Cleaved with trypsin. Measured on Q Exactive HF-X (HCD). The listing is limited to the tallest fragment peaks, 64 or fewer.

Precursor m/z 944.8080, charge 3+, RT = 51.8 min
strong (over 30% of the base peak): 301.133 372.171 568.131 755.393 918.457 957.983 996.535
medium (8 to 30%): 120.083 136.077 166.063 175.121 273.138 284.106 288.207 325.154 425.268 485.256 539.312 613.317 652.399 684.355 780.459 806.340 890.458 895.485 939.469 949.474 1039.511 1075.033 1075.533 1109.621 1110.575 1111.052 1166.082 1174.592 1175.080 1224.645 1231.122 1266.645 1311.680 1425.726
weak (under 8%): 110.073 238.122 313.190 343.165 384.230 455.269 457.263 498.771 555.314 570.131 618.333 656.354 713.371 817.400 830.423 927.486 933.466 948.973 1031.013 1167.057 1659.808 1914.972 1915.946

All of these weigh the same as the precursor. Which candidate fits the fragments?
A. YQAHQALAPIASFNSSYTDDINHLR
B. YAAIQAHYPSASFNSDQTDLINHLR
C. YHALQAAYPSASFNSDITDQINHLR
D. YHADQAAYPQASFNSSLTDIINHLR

Option: C; peptide: YHALQAAYPSASFNSDITDQINHLR. How many b and y ions does each candidate match? 6 for A, 18 for B, 28 for C and 9 for D.

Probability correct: 0.99
Marked peaks:
110.073	H immonium
120.083	F immonium
136.077	Y immonium
175.121	y1
273.138	a2
288.207	y2
301.133	b2
313.190	int(ALQ)
343.165	int(PSAS)
372.171	b3
384.230	int(ALQA)
425.268	y3
457.263	a4
485.256	b4
498.771	y8(2+)
539.312	y4
555.314	y9(2+)
613.317	b5
652.399	y5
684.355	b6
713.371	y12(2+)
755.393	b7
780.459	y6
830.423	y14(2+)
890.458	a8
895.485	y7
918.457	b8
948.973	y17-H2O(2+)
949.474	y17-NH3(2+)
957.983	y17(2+)
996.535	y8
1039.511	y18(2+)
1075.033	y19(2+)
1075.533	y19(2+)+i
1109.621	y9
1174.592	y21(2+)
1224.645	y10
1231.122	y22(2+)
1266.645	y23(2+)
1311.680	y11
1425.726	y12